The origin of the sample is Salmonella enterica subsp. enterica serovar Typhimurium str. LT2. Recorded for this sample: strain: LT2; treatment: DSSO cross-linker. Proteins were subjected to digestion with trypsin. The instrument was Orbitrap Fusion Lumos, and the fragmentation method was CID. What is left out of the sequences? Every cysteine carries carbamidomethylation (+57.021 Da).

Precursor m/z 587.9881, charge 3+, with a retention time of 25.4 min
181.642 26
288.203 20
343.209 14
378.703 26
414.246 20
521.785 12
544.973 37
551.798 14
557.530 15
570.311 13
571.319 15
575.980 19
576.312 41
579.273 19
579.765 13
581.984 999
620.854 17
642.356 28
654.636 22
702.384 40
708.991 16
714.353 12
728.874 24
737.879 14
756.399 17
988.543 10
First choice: ETKYVVTGKNPQELR
Est. probability: 99%
Also possible: none found
PTMs: none | Theoretical neutral mass: 1760.9421 Da | Precursor error: +0.2 ppm | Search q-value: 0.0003 | Observed mass: 1760.942 Da | Order not fixed by the main ion series: T2-K3, T7-K9, P11-E13, L14-R15
Fragment matches: 288.20 is y_2; 378.70 is y_6 2+; 521.79 is y_9 2+; 544.97 is y_14 3+; 551.80 is b_10-H2O 2+; 571.32 is y_10 2+; 581.98 is p-H2O 3+; 620.85 is y_11 2+; 642.36 is y_5; 702.38 is y_12 2+; 728.87 is b_13-H2O 2+; 737.88 is b_13 2+; 756.40 is y_6; 988.54 is b_9-H2O